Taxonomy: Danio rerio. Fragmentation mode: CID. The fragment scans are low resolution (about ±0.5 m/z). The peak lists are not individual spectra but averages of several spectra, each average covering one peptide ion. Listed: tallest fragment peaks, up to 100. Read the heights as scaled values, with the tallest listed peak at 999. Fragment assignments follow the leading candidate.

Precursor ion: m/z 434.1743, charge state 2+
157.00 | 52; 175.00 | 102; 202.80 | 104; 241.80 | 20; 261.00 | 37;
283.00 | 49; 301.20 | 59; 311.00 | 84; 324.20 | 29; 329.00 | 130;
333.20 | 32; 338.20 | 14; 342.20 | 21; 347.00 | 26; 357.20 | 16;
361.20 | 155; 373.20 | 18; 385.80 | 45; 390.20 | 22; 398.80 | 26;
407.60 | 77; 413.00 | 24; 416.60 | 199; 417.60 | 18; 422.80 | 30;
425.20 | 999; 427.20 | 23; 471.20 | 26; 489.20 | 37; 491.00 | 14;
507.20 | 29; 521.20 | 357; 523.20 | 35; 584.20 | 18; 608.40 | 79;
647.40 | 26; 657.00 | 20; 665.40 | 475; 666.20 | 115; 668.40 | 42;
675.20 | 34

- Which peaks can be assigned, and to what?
  - y2 +WR, 361.20
- y3 +C(cam), 521.20
- y4 +S, 608.40
- y5 +G, 665.40
- y5++, 333.20
- b2 +SD, 202.80
- b4 +GS, 347.00
- b5 +C(cam), 507.20
- y5-H2O, 647.40
- b4-H2O, 329.00
- b5-H2O, 489.20
- b6-H2O, 675.20
- y1 or a2, 175.00
- prec-H2O++, 425.20

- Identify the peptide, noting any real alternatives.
  SDGSC(cam)WR (99%)

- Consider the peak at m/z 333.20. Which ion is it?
  The annotation at m/z 333.20 is y5++, which stands for the last 5 residues (GSCWR), charge 2+.

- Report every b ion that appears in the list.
  b2, b4 and b5.